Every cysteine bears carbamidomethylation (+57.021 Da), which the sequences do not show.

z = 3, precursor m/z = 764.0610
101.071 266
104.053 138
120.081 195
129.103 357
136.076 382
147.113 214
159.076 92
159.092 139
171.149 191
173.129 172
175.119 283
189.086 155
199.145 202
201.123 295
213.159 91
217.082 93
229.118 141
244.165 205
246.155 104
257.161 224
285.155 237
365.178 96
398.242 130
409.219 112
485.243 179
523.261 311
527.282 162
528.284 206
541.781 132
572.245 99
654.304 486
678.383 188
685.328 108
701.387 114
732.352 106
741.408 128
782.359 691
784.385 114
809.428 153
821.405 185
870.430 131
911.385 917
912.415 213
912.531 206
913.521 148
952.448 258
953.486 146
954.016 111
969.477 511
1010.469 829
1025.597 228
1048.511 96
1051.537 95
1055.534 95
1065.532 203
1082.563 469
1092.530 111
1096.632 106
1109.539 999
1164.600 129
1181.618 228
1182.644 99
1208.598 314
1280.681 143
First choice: GGGILNQTNNLVVVEQMNYAR 99%
Modified residues: none
Elemental formula: C97H160N30O32S
Precursor mass error: +3.3 ppm
Bond coverage: 12 of 20
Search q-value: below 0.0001
Observed mass: 2289.161 Da
What each peak is:
  175.119 y1
  246.155 y2
  409.219 y3
  523.261 y4
  654.304 y5
  782.359 y6
  1010.469 y8
  1109.539 y9
  1208.598 y10
  285.155 b4
  398.242 b5
  969.477 b10
  1082.563 b11
  1181.618 b12
  1280.681 b13
  1092.530 y9-17
  1051.537 y18-17^2
  952.448 b10-17
  1065.532 b11-17
  1164.600 b12-17
  257.161 a4
  171.149 int VV-28
  199.145 int VV
  201.123 int VE-28
  213.159 int LV
  229.118 int VE
  101.071 imm Q
  104.053 imm M
  136.076 imm Y

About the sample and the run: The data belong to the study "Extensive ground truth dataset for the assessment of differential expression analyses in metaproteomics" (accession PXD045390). Peptides were produced with trypsin as the protease. Mass spectrometer Orbitrap Exploris 480, fragmentation HCD.